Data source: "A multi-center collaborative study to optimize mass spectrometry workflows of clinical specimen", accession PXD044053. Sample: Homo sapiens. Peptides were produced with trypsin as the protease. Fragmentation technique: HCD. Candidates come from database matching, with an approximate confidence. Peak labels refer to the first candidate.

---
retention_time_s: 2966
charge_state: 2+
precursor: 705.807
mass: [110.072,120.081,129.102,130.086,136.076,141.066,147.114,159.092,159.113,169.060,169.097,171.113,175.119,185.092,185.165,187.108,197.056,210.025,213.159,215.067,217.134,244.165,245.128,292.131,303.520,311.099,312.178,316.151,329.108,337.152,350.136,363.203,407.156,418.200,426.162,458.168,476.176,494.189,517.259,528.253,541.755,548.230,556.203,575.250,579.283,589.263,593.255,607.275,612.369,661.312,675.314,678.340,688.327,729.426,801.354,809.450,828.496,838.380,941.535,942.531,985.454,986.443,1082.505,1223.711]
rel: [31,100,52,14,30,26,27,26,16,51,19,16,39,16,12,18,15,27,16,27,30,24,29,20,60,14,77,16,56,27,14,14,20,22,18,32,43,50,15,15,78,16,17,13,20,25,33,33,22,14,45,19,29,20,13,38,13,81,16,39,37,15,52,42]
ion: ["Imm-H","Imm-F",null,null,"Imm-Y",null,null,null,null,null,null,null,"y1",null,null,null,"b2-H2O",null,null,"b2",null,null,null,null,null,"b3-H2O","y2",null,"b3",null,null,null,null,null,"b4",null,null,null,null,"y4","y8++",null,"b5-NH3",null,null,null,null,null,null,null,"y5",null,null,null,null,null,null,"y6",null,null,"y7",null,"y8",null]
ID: [+42.0106]-DGNPFYFTDHR
Est. probability: 0.80
Measured neutral mass: 1409.599 Da